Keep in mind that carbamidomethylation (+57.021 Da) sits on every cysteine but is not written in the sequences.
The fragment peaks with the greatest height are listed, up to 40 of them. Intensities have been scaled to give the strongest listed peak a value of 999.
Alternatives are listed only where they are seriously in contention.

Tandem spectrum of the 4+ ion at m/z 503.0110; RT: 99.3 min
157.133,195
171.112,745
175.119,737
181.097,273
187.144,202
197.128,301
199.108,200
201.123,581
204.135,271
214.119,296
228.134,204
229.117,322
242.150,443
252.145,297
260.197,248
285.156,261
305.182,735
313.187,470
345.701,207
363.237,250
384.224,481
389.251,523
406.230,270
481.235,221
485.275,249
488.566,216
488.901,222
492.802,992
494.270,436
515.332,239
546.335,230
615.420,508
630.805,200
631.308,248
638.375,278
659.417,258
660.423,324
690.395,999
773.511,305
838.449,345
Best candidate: AVAAAVLGDGNAVEFVPTTGK with a sodium ion in place of a proton (+21.982 Da) (unlocalised) [tentative, 40%]; or none of these [tentative, 60%]
Observed mass: 2008.015 Da
Fragment ions:
171.112	b2
305.182	y3
384.224	b5
313.187	b4
242.150	b3
252.145	y5^2+
214.119	internal AAA
204.135	y2
406.230	y4
285.156	internal NAV
485.275	y5-H2O

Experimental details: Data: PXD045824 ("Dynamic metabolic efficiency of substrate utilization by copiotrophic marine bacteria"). The study covers Alteromonas macleodii and Ruegeria pomeroyi DSS-3. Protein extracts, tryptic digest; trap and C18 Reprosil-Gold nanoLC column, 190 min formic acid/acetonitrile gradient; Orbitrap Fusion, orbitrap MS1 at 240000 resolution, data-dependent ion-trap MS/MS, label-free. Conditions of this sample: strain: DSS-3; material: cells; medium: acetate. Digestion: trypsin. Spectra were acquired on Orbitrap Fusion.